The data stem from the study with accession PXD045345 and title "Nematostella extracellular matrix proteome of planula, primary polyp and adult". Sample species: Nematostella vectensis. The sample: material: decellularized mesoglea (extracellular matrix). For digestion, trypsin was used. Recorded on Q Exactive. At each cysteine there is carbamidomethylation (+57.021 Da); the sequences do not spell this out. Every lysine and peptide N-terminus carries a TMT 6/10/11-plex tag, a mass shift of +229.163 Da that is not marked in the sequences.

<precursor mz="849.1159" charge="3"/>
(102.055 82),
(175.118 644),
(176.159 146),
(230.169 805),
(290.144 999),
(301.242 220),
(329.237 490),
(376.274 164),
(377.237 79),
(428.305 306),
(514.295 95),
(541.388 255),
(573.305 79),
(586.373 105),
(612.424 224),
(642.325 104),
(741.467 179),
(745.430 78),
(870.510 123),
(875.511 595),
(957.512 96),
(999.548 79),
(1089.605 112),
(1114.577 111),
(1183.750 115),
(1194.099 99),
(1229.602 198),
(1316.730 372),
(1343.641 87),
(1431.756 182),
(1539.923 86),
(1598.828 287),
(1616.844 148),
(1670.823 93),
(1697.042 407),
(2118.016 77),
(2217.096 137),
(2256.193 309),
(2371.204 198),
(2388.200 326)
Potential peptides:
#1 VVLAEEEDDNIVDKIDDR: 99%
Modifications: only the fixed ones | Molecular formula: C103[13C]8H183N25[15N]2O40 | Calculated mass: 2544.3325 Da | Mass error: -2.6 ppm | Cleavages seen: 14 of 17 | Source protein: MIP18 family-like domain-containing protein (NEMVEDRAFT_v1g180659, A7RPY9) | Position in protein: 23-40 | Measured neutral mass: 2544.326 Da | Residues the ladder does not order: V12-D13, K14-D16
Identified fragments:
* 102.055 = imm. E
* 175.118 = y1
* 230.169 = tag ion
* 290.144 = y2
* 301.242 = a1
* 329.237 = b1
* 428.305 = b2
* 541.388 = b3
* 586.373 = int(DKI)
* 612.424 = b4
* 741.467 = b5
* 870.510 = b6
* 875.511 = y5
* 999.548 = b7
* 1089.605 = y7
* 1114.577 = b8
* 1229.602 = b9
* 1316.730 = y9
* 1343.641 = b10
* 1431.756 = y10
* 1670.823 = b13
* 2118.016 = y16
* 2217.096 = y17
* 2256.193 = b16
* 2371.204 = b17